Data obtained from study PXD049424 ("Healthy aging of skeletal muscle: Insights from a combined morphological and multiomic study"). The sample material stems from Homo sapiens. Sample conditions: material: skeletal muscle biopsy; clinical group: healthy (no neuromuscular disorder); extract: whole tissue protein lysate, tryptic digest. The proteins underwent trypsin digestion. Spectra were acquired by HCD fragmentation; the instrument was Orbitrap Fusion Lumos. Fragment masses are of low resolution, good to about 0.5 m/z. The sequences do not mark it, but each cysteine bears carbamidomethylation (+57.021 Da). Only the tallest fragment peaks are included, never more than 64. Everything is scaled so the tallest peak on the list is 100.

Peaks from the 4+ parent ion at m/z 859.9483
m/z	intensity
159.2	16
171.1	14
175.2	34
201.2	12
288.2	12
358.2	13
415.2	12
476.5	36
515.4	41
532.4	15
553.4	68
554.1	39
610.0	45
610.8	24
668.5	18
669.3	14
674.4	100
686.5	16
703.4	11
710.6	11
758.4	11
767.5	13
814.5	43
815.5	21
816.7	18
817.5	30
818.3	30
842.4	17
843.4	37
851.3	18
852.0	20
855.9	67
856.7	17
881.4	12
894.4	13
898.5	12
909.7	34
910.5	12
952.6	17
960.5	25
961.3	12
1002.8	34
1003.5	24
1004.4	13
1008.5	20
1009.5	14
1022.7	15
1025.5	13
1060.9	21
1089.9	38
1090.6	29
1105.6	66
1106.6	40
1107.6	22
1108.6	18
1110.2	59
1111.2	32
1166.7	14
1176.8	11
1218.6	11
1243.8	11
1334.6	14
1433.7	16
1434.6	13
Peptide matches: no confident match